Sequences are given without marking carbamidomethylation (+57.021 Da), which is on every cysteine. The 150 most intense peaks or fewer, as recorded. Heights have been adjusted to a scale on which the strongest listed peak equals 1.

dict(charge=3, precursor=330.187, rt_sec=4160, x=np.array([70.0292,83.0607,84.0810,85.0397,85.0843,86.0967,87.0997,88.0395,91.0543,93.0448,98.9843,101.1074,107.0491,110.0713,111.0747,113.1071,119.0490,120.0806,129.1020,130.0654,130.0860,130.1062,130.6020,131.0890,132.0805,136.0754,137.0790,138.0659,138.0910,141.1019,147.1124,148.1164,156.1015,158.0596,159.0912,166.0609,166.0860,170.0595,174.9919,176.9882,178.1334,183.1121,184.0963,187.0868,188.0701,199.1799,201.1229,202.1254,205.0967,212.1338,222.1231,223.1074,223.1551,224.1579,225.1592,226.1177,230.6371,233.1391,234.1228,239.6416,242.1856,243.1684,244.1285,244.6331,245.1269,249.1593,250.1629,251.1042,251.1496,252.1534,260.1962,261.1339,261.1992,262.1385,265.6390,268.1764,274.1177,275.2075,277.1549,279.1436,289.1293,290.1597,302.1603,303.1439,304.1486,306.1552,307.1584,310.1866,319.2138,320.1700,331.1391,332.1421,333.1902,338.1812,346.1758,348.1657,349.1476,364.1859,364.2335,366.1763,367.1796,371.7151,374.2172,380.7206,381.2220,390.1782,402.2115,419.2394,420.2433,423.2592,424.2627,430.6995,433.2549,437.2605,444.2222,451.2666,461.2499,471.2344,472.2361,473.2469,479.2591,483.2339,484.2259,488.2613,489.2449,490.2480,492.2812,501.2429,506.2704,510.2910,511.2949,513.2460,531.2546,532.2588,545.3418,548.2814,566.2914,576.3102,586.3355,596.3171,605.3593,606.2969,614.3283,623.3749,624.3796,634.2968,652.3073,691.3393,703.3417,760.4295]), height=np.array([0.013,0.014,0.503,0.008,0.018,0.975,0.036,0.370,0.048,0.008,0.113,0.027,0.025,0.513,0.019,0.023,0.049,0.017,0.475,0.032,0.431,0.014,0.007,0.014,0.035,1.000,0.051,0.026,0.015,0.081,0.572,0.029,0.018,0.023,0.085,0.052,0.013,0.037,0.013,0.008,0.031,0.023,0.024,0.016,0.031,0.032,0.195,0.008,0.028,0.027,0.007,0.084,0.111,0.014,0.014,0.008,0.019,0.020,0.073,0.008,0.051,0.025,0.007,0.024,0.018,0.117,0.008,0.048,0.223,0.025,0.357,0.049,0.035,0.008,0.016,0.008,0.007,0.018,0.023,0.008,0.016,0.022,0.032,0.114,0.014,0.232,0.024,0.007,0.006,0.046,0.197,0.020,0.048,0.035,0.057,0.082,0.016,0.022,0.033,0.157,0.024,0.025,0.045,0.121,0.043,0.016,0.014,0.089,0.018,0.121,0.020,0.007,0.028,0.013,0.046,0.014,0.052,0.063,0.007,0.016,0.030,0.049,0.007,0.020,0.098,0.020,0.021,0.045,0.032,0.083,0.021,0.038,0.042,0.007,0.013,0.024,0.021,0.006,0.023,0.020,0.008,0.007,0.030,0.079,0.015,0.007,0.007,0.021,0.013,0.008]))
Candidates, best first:
1. DLHLSYLK 0.99
Molecular formula: C46H73N11O13 | Calculated mass: 987.5389 Da | Explained intensity: 73% | Bond coverage: 7 of 7 | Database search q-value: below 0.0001 | Protein: Protein farnesyltransferase subunit beta (MEDL_48015, A0A8S3U3K2) | Position in protein: 65-72 | Organism: Mytilus edulis | Measured neutral mass: 987.539 Da | Residues whose order the peaks leave open: none
What each peak is: immonium K-NH3 = 84.0810, immonium K-NH3 isotope = 85.0843, immonium L/I = 86.0967, immonium L/I isotope = 87.0997, a1 = 88.0395, immonium K = 101.1074, immonium H = 110.0713, immonium H isotope = 111.0747, y1-H2O = 129.1020, y1-NH3 = 130.0860, y1-H2O isotope = 130.1062, y2++ = 130.6020, y1-NH3 isotope = 131.0890, immonium Y = 136.0754, immonium Y isotope = 137.0790, y1 = 147.1124, y1 isotope = 148.1164, a2 = 201.1229, a2 isotope = 202.1254, y3++ = 212.1338, int. SY-CO = 223.1074, int. LH-CO = 223.1551, int. LH-CO isotope = 224.1579, y2-H2O = 242.1856, y2-NH3 = 243.1684, int. YL-CO = 249.1593, int. YL-CO isotope = 250.1629, int. SY = 251.1042, int. LH = 251.1496, int. LH isotope = 252.1534, y2 = 260.1962, y2 isotope = 261.1992, int. YL = 277.1549, a3 = 338.1812, int. LSY-H2O = 346.1758, b3-H2O = 348.1657, int. LSY = 364.1859, int. LHL = 364.2335, b3 = 366.1763, b3 isotope = 367.1796, y6-H2O++ = 371.7151, y6++ = 380.7206, y6++ isotope = 381.2220, y3 = 423.2592, y3 isotope = 424.2627, y7++ = 437.2605, a4 = 451.2666, b4-H2O = 461.2499, b4 = 479.2591, y4-H2O = 492.2812, int. HLSY = 501.2429, y4 = 510.2910, y4 isotope = 511.2949, b5-H2O = 548.2814, b5 = 566.2914, y5-H2O = 605.3593, y5 = 623.3749, y5 isotope = 624.3796, y6 = 760.4295

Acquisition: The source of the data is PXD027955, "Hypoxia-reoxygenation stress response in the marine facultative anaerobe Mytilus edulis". Sample species: Mytilus edulis. Experimental condition: material: digestive gland mitochondria; extract: phosphoprotein enrichment; treatment: hypoxia-reoxygenation (10 min anoxia, 15 min reoxygenation). Digest: trypsin. The measurements were made on Q Exactive.